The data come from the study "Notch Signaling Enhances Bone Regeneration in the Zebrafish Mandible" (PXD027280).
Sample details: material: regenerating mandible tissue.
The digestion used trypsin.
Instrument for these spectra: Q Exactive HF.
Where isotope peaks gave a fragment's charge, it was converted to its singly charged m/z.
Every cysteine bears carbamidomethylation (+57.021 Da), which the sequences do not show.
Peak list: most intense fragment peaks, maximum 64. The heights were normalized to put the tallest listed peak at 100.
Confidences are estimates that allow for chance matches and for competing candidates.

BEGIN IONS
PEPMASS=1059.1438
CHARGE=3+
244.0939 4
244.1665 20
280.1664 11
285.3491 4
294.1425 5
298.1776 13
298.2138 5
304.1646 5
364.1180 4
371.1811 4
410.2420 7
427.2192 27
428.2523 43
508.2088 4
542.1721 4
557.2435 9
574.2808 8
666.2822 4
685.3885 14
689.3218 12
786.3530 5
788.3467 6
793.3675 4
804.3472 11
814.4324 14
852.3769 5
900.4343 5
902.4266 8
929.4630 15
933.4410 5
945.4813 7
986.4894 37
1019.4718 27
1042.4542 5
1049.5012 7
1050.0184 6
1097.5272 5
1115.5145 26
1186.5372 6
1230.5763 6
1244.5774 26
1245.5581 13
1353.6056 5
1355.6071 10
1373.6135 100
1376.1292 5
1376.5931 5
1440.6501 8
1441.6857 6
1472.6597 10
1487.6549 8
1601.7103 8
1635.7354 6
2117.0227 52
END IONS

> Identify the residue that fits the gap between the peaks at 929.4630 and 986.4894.
The spacing of 57.0264 matches glycine (G), whose residue mass is 57.0215.

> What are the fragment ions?
244.0939	internal DQ
244.1665	y2
280.1664	b3-H2O
298.1776	b3
410.2420	y4-H2O
427.2192	b4
428.2523	y4
574.2808	b5
685.3885	y7
689.3218	b6
788.3467	b14++
804.3472	b7
814.4324	y8
852.3769	b15++
929.4630	y9
986.4894	y10
1019.4718	b9
1097.5272	y11-H2O
1115.5145	y11
1186.5372	y22++
1244.5774	y12
1355.6071	y13-H2O
1373.6135	y13
1472.6597	y14
1487.6549	y27-NH3++

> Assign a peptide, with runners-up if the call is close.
{"PSIEFDDSKPSWADQVEEEGDEGSLPSPK": "confident"}

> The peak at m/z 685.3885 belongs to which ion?
Peak m/z 685.3885 -> y7: the last 7 residues (GSLPSPK), charge 1+.

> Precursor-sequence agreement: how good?
Taking 1059.1457 as the calculated m/z, the error equals -1.8 ppm.

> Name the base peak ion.
mz=1373.6135; ion=y13; description=the last 13 residues (EEEGDEGSLPSPK), charge 1+